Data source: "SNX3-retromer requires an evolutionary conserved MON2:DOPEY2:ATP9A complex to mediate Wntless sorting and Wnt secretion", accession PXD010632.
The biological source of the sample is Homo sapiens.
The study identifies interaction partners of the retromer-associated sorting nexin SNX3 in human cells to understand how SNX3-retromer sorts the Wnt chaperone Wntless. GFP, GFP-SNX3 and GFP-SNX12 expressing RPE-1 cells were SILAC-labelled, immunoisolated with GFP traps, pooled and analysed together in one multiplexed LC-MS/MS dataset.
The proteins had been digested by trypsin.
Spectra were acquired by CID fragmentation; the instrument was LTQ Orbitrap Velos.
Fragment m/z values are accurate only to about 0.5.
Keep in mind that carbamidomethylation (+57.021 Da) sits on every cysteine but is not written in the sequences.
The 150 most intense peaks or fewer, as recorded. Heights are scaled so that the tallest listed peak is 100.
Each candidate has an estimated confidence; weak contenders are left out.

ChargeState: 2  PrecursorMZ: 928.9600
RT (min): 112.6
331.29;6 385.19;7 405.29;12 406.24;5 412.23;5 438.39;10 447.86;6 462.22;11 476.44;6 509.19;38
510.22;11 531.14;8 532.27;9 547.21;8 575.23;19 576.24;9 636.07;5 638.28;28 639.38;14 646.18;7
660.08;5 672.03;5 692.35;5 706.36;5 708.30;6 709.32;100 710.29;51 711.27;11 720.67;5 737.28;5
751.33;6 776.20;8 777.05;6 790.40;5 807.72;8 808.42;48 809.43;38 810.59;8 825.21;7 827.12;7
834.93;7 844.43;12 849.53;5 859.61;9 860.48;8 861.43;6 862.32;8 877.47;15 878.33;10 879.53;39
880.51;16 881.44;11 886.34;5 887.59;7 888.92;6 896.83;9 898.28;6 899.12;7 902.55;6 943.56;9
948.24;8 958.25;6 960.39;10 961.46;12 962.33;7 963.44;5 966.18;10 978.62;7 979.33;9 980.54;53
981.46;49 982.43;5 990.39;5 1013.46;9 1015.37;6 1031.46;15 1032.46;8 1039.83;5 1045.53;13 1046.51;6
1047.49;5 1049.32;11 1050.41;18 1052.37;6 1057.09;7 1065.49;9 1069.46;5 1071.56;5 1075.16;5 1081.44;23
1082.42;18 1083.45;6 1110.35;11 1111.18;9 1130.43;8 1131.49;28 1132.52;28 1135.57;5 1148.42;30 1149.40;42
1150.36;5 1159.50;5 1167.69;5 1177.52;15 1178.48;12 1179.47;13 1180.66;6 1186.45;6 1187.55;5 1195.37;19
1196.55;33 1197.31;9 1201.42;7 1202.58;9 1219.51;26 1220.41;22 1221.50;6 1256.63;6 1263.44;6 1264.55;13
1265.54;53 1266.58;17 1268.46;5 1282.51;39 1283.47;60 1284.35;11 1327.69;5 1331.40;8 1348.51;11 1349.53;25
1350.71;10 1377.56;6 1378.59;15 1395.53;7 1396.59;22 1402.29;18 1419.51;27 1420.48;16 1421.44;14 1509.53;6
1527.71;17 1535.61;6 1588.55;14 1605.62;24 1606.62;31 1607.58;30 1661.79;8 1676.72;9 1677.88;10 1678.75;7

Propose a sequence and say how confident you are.
AVCMLSNTTAVAEAWAR[Label:13C(6)]
Est. probability: 99%

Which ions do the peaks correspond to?
709.32 = y6 | 980.54 = y9 | 710.29 = y6 isotope | 808.42 = y7 | 879.53 = y8 | 1282.51 = y12 | 509.19 = y4 | 1148.42 = b11 | 1131.49 = b11-NH3 | 638.28 = y5 | 1419.51 = b14 | 1219.51 = b12 | 1605.62 = b15 | 1081.44 = y10 | 1220.41 = b12 isotope | 575.23 = b5 | 1195.37 = y11 | 1082.42 = y10 isotope | 880.51 = y8 isotope | 1420.48 = b14 isotope | 877.47 = b8 | 1378.59 = y13-NH3 | 1031.46 = b10-H2O | 1177.52 = y11-H2O | 639.38 = y5 isotope | 1588.55 = b15-NH3 | 1264.55 = y12-H2O | 1178.48 = y11-H2O isotope | 462.22 = b4 | 1348.51 = b13 | 510.22 = y4 isotope | 1049.32 = b10 | 1677.88 = b16 isotope | 878.33 = b8 isotope | 438.39 = y3 | 960.39 = b9-H2O | 1676.72 = b16 | 576.24 = b5 isotope | 862.32 = y8-NH3 | 1032.46 = b10-H2O isotope | 547.21 = a5 | 776.20 = b7 | 1130.43 = b11-H2O | 1201.42 = b12-H2O | 1395.53 = y13 | 1377.56 = y13-H2O | 692.35 = y6-NH3 | 790.40 = y7-H2O

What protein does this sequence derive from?
Tubulin alpha-1C chain (TUBA1C, Q9BQE3), residues 374 to 390.

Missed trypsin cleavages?
The peptide contains none.

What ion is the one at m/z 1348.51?
That's b13 at m/z 1348.51, in other words the first 13 residues (AVCMLSNTTAVAE), charge 1+.